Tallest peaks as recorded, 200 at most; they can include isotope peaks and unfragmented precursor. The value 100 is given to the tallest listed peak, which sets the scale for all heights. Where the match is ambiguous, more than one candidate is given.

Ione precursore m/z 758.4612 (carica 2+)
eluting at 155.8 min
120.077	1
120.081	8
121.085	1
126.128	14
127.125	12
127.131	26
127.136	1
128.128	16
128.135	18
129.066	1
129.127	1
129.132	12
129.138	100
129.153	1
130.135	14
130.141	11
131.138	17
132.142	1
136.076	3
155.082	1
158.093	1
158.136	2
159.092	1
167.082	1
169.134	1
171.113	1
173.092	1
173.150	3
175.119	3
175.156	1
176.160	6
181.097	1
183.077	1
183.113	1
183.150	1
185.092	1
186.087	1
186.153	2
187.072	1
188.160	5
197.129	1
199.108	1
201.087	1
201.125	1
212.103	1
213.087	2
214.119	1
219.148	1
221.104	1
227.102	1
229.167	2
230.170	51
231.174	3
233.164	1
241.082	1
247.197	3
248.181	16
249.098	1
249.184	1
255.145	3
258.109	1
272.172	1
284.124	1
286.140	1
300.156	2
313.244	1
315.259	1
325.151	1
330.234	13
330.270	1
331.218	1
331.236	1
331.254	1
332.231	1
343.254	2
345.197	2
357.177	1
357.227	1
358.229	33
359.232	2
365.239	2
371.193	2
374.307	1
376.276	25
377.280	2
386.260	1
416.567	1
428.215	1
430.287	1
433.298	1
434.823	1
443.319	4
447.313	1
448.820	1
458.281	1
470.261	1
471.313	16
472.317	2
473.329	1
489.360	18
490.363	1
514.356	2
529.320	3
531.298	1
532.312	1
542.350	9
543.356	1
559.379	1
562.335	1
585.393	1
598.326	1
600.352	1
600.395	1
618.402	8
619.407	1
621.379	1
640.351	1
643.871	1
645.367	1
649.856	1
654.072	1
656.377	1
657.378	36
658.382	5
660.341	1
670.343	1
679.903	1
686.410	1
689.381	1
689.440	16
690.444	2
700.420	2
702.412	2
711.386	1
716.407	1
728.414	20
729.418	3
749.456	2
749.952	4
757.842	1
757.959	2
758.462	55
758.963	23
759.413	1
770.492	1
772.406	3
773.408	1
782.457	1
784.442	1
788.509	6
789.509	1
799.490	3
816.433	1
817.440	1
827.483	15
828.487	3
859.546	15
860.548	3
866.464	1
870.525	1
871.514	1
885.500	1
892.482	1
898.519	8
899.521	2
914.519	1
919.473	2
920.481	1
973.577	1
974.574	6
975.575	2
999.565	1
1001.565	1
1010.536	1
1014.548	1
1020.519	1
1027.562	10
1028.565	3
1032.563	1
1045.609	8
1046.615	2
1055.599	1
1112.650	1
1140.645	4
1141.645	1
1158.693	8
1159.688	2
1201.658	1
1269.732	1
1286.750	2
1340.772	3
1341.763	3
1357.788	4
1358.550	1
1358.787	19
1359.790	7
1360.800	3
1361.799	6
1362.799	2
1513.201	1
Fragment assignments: 376.276 -> y1 | 489.360 -> y2 | 618.402 -> y3 | 689.440 -> y4 | 788.509 -> y5 | 859.546 -> y6 | 974.574 -> y7 | 1045.609 -> y8 | 1158.693 -> y9 | 358.229 -> b1 | 471.313 -> b2 | 542.350 -> b3 | 657.378 -> b4 | 728.414 -> b5 | 827.483 -> b6 | 898.519 -> b7 | 1027.562 -> b8 | 1140.645 -> b9 | 600.395 -> y3-H2O | 770.492 -> y5-H2O | 640.351 -> b4-NH3 | 711.386 -> b5-NH3 | 1010.536 -> b8-NH3 | 330.234 -> a1 | 443.319 -> a2 | 514.356 -> a3 | 700.420 -> a5 | 799.490 -> a6 | 870.525 -> a7 | 999.565 -> a8 | 1112.650 -> a9 | 749.456 -> prec-H2O^2 | 749.952 -> prec-NH3^2 | 758.462 -> prec^2 | 171.113 -> internal AV | 173.092 -> internal AE-CO | 183.077 -> internal AE-H2O | 187.072 -> internal AD | 201.087 -> internal AE | 258.109 -> internal ADA | 286.140 -> internal DAV | 300.156 -> internal LAD | 357.177 -> internal ADAV | 371.193 -> internal LADA | 230.170 -> cleaved tag | 126.128 -> reporter | 127.125 -> reporter | 127.131 -> reporter | 127.136 -> reporter | 128.128 -> reporter | 128.135 -> reporter | 129.127 -> reporter | 129.132 -> reporter | 129.138 -> reporter | 130.135 -> reporter | 130.141 -> reporter | 131.138 -> reporter | 132.142 -> reporter isotope | 231.174 -> cleaved tag isotope | 331.236 -> a1 isotope | 359.232 -> b1 isotope | 377.280 -> y1 isotope | 472.317 -> b2 isotope | 490.363 -> y2 isotope | 543.356 -> b3 isotope | 619.407 -> y3 isotope | 658.382 -> b4 isotope | 690.444 -> y4 isotope | 729.418 -> b5 isotope | 758.963 -> prec^2 isotope | 789.509 -> y5 isotope | 828.487 -> b6 isotope | 860.548 -> y6 isotope | 899.521 -> b7 isotope | 975.575 -> y7 isotope | 1028.565 -> b8 isotope | 1046.615 -> y8 isotope | 1141.645 -> b9 isotope | 1159.688 -> y9 isotope
Proposed sequence: (tmt)-QLADAVAELK(tmt)
P(correct): 99%
Mods: a TMT 6/10/11-plex tag on the N-terminus and a TMT 6/10/11-plex tag on K10; Matched intensity: 80%; Cleavages seen: 9 of 9; Source protein: Tax1-binding protein 1 (TAX1BP1, Q86VP1); Measured neutral mass: 1514.908 Da; Order not fixed by the main ion series: none

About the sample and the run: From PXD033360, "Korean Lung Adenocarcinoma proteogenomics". The sample material stems from Homo sapiens. Sample conditions: material: lung tissue; clinical group: never-smoker lung adenocarcinoma without EGFR or ALK alteration; extract: tryptic peptides, high-pH reversed-phase fraction, global proteome; fraction: 21. The enzyme used for digestion was trypsin. Fragment spectra were generated by HCD and measured on Q Exactive.